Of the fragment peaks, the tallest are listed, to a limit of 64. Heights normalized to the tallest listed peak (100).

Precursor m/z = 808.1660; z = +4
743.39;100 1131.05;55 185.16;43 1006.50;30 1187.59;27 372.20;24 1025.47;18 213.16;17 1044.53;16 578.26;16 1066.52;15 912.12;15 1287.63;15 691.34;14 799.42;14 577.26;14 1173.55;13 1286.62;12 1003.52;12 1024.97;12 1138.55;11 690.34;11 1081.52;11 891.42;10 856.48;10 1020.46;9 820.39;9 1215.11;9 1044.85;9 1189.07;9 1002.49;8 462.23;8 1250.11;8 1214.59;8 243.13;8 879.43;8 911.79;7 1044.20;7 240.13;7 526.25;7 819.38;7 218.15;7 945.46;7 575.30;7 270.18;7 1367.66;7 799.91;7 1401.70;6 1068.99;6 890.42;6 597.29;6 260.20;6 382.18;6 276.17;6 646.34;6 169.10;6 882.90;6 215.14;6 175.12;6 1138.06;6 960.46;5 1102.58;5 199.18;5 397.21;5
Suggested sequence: VLGLNPHAGEMGELGREEIEEIIPAVEEAK
Probability: 0.99
PTMs: none; Chemical formula: C140H229N37O48S; Precursor error: +0.4 ppm; Share of listed intensity explained: 61%; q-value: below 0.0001; Protein match: 4-hydroxythreonine-4-phosphate dehydrogenase (pdxA, O67019); Protein positions: 199-228; Organism: Aquifex aeolicus
Peaks accounted for:
743.39;100(y7) 1131.05;55(b21^2) 185.16;43(a2) 1006.50;30(y28^3) 1187.59;27(b22^2) 372.20;24(y7^2) 1025.47;18(unassigned) 213.16;17(b2) 1044.53;16(y29^3 M+1) 578.26;16(unassigned) 1066.52;15(b20^2) 912.12;15(y25^3 M+1) 1287.63;15(b13-H2O) 691.34;14(unassigned) 799.42;14(unassigned) 577.26;14(unassigned) 1173.55;13(unassigned) 1286.62;12(unassigned) 1003.52;12(unassigned) 1024.97;12(unassigned) 1138.55;11(unassigned) 690.34;11(unassigned) 1081.52;11(unassigned) 891.42;10(unassigned) 856.48;10(y8) 1020.46;9(unassigned) 820.39;9(unassigned) 1215.11;9(unassigned) 1044.85;9(unassigned) 1189.07;9(unassigned) 1002.49;8(unassigned) 462.23;8(unassigned) 1250.11;8(y23^2) 1214.59;8(y22^2) 243.13;8(int EL) 879.43;8(y24^3) 911.79;7(y25^3) 1044.20;7(y29^3) 240.13;7(unassigned) 526.25;7(int PAVEE) 819.38;7(unassigned) 218.15;7(y2) 945.46;7(b18^2) 575.30;7(y5) 270.18;7(b3) 1367.66;7(unassigned) 799.91;7(y14^2) 1401.70;6(b14-NH3) 1068.99;6(unassigned) 890.42;6(unassigned) 597.29;6(int PAVEEA) 260.20;6(unassigned) 382.18;6(unassigned) 276.17;6(unassigned) 646.34;6(y6) 169.10;6(int PA) 882.90;6(unassigned) 215.14;6(int EL-CO) 175.12;6(unassigned) 1138.06;6(unassigned) 960.46;5(unassigned) 1102.58;5(unassigned) 199.18;5(unassigned) 397.21;5(int PAVE)

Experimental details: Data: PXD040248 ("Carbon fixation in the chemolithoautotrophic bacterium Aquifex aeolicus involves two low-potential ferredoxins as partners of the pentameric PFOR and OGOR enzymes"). This sample is of Aquifex aeolicus origin. Sample details: strain: VF5; material: cells; medium: SME mineral medium with thiosulfate under H2/CO2; time: late exponential phase; extract: total protein extract (5% SDS), S-Trap digestion. Protease used: trypsin. Acquisition details: instrument Q Exactive, fragmentation HCD.